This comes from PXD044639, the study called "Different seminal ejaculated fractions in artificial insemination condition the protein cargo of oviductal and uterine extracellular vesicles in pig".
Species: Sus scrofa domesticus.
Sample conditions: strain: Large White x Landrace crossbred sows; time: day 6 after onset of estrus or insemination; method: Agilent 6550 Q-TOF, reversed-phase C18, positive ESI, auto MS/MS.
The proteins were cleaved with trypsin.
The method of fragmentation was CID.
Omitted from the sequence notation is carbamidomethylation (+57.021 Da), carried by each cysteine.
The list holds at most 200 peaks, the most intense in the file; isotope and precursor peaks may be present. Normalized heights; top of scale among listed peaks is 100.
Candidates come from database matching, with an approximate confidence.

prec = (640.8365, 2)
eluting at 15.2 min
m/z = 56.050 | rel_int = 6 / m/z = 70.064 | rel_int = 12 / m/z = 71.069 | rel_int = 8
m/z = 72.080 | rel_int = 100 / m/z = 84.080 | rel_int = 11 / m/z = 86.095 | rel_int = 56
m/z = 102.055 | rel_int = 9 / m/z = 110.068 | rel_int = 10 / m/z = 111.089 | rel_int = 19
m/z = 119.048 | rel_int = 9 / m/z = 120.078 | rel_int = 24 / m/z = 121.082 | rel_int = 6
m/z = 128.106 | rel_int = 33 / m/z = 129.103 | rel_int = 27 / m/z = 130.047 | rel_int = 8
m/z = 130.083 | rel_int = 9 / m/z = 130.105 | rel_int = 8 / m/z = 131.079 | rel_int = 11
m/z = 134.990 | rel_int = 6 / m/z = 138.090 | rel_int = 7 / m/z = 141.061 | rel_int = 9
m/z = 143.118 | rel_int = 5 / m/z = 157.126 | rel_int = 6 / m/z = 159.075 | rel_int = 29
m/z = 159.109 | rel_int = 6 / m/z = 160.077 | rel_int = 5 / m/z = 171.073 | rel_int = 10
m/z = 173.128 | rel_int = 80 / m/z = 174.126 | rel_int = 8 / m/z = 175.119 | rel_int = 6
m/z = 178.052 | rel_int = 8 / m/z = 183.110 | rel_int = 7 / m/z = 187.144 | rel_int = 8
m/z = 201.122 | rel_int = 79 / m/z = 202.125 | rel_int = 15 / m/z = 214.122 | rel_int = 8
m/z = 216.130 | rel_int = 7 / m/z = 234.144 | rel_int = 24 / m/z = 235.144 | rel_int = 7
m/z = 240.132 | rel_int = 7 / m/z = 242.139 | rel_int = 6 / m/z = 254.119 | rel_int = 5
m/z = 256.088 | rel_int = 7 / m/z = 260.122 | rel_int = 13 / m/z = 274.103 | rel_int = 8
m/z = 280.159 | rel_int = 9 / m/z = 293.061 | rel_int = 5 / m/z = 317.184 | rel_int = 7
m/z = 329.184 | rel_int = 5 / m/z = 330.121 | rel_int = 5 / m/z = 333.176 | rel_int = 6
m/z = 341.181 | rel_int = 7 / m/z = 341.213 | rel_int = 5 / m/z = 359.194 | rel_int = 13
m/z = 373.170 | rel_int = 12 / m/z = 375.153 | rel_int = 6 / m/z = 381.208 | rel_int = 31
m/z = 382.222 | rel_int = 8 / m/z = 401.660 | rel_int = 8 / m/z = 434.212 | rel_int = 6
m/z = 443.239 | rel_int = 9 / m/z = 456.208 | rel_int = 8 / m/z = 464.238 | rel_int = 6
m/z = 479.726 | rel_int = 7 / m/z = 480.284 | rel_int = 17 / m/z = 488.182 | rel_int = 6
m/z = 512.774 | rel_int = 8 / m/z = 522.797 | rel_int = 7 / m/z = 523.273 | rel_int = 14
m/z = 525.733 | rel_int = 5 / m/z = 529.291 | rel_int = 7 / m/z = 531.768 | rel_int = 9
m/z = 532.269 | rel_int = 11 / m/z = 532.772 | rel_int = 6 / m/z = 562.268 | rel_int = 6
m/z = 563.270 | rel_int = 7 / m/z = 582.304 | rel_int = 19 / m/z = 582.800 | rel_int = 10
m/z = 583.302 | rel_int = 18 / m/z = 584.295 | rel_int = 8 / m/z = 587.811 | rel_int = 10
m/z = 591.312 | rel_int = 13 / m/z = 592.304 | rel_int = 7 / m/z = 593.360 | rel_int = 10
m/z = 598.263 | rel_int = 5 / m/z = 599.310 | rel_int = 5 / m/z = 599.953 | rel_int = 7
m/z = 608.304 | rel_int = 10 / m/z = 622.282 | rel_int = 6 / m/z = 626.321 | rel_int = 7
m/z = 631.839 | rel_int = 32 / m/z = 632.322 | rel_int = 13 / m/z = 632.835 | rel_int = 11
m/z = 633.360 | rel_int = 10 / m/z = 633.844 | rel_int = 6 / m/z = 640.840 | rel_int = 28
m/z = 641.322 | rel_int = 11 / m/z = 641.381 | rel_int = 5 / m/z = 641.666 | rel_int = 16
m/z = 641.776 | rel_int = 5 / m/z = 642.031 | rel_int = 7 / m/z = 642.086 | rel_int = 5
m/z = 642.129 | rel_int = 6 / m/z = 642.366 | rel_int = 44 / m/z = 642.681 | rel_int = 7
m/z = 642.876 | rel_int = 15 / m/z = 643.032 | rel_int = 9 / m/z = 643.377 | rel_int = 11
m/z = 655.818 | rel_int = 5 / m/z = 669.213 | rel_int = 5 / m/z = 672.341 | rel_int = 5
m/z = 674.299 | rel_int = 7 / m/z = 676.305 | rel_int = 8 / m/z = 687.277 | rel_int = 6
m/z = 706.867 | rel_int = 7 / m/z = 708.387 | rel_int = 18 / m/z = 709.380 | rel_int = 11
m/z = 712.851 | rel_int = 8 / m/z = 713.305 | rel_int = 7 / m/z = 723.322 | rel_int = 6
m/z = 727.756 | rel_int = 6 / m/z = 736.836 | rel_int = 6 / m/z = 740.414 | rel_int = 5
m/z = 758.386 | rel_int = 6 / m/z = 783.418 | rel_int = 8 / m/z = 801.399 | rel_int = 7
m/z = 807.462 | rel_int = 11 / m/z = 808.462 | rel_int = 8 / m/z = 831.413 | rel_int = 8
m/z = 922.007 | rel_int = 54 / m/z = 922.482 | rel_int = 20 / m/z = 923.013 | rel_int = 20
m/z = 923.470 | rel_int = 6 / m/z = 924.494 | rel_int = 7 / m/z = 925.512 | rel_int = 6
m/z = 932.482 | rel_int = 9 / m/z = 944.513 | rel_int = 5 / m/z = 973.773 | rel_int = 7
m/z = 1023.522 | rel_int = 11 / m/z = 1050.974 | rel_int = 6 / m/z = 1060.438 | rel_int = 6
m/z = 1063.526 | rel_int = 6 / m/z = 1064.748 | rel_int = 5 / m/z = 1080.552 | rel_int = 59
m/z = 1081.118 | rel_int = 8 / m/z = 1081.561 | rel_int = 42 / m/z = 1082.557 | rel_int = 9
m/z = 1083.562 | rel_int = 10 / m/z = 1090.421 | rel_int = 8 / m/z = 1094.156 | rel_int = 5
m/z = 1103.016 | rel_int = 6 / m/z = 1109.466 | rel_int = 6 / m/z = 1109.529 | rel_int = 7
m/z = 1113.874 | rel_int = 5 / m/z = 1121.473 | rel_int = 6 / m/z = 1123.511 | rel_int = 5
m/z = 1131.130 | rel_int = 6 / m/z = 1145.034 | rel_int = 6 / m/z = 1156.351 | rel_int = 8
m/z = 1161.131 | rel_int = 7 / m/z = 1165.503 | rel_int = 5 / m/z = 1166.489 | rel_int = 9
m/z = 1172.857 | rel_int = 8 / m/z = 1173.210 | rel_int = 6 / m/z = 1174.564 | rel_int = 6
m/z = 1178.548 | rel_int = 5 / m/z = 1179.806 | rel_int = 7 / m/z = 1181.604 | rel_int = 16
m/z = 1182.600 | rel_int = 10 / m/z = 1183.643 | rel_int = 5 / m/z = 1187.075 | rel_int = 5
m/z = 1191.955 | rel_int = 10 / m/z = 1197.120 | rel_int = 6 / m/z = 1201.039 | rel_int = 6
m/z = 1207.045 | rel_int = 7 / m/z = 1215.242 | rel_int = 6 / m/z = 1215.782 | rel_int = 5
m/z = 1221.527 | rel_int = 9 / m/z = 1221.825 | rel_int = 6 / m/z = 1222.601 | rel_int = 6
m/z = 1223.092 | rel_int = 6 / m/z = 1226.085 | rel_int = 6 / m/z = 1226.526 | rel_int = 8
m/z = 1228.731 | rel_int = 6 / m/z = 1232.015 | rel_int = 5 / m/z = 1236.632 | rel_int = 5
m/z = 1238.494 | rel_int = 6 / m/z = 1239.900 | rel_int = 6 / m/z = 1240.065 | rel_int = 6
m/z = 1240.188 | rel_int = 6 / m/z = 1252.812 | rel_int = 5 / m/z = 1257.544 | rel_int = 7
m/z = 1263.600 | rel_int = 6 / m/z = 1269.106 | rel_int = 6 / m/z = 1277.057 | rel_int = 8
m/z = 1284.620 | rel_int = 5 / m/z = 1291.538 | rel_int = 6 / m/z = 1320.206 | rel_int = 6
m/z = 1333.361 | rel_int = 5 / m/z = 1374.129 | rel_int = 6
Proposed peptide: VTGTDVDIVFSK (99%)
Modified residues: none; Error: -5.9 ppm; Explained intensity: 44%; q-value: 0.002; Source protein: Tubulin polymerization-promoting protein family member 3 (TPPP3, A0A8D0TL84); Neutral mass: 1279.658 Da; Order taken from the database: S11-K12
Ions assigned: 72.080 (imm V), 84.080 (imm K-NH3), 86.095 (imm L/I), 120.078 (imm F), 121.082 (imm F iso1), 129.103 (y1-H2O+), 130.105 (y1-H2O+ iso1), 159.075 (internal-TG), 160.077 (internal-TG iso1), 173.128 (a2+), 183.110 (b2-H2O+), 201.122 (b2+), 202.125 (b2+ iso1), 216.130 (y2-H2O+), 234.144 (y2+), 240.132 (b3-H2O+), 260.122 (internal-TGT), 274.103 (internal-GTD), 341.181 (b4-H2O+), 359.194 (b4+), 373.170 (internal-GTDV), 381.208 (y3+), 456.208 (b5-H2O+), 480.284 (y4+), 531.768 (y10-H2O++), 532.269 (y10-NH3++), 532.772 (y10-NH3++ iso1), 582.304 (y11-H2O++), 591.312 (y11++), 593.360 (y5+), 631.839 (precursor-H2O++), 632.322 (precursor-NH3++), 640.840 (precursor++), 708.387 (y6+), 801.399 (b8+), 807.462 (y7+), 808.462 (y7+ iso1), 922.482 (y8+), 1023.522 (y9+), 1063.526 (y10-NH3+), 1080.552 (y10+), 1081.561 (y10+ iso1), 1082.557 (y10+ iso2), 1083.562 (y10+ iso3), 1181.604 (y11+), 1182.600 (y11+ iso1)